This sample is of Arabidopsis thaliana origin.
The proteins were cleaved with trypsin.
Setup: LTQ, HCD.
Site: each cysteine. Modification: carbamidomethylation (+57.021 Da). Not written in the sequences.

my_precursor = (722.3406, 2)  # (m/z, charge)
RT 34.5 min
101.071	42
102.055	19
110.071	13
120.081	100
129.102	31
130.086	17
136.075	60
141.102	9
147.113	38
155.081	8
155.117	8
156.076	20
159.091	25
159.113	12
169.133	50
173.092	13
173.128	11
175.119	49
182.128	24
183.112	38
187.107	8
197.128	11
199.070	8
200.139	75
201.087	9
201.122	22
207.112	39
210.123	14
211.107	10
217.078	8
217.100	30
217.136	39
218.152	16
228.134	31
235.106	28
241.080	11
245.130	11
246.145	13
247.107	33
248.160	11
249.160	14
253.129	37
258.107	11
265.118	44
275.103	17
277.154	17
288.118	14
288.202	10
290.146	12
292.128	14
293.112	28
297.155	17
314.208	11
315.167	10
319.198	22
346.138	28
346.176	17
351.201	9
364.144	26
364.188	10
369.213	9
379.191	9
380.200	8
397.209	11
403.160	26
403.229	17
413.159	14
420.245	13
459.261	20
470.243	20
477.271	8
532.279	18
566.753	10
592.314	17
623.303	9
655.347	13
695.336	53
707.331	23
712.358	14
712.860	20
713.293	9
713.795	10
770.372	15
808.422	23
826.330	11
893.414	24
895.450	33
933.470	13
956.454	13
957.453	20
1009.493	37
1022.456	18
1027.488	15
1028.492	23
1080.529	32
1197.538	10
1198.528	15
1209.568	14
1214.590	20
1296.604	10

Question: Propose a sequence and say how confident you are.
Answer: FSEANSLYELDR (prob. 99%)

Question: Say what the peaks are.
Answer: 102.06 -> imm E, 120.08 -> imm F, 136.08 -> imm Y, 175.12 -> y1, 207.11 -> a2, 235.11 -> b2, 288.12 -> internal SEA, 290.15 -> y2, 297.16 -> internal NSL-H2O, 315.17 -> internal NSL, 346.14 -> b3-H2O, 346.18 -> internal SLY-H2O, 364.19 -> internal SLY, 403.23 -> y3, 695.34 -> y5, 808.42 -> y6, 895.45 -> y7, 1009.49 -> y8, 1080.53 -> y9, 1209.57 -> y10, 1296.60 -> y11